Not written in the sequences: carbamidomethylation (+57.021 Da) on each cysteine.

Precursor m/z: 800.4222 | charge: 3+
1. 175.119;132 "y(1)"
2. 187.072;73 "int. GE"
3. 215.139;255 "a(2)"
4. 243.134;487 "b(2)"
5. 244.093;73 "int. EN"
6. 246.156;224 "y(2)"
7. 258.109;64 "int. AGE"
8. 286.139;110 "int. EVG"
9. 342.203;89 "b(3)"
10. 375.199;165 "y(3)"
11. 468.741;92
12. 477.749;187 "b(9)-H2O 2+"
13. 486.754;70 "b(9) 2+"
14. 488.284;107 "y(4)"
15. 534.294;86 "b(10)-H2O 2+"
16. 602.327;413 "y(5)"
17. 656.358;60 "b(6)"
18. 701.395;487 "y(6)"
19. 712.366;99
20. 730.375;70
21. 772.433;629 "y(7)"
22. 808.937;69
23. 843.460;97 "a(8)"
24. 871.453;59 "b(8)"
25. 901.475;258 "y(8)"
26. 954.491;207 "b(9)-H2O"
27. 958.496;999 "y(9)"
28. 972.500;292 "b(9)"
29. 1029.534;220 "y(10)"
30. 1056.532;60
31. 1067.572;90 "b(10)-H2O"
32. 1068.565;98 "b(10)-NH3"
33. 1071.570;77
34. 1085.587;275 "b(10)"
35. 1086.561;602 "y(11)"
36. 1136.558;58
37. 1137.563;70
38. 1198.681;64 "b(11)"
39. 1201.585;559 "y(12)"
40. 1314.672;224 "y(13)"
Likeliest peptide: IEVGKENTTIIDGAGEAVNIEAR
Match probability: 99%
Formula: C101H171N29O38
Monoisotopic mass: 2398.2340 Da
Intensity explained: 93%
Bonds covered: 18 of 22
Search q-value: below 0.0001
Observed mass: 2398.245 Da
Order not shown by the fragments: I1-E2, G4-E6, N7-T8

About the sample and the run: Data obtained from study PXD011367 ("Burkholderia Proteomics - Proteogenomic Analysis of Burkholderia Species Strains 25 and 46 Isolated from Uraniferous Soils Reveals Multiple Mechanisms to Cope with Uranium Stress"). Biological source: Burkholderia sp. H5.7(2011). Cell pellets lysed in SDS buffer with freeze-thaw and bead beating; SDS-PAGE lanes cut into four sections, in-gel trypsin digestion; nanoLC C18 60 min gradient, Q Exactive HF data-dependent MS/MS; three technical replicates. Conditions of this sample: strain: SRS-46; genome: SAMN08567954; material: cells; treatment: untreated (no uranium); dose: 0 µM uranium; time: 1 day; medium: 4 M medium with 0.04% yeast extract. Proteins were cut into peptides with trypsin.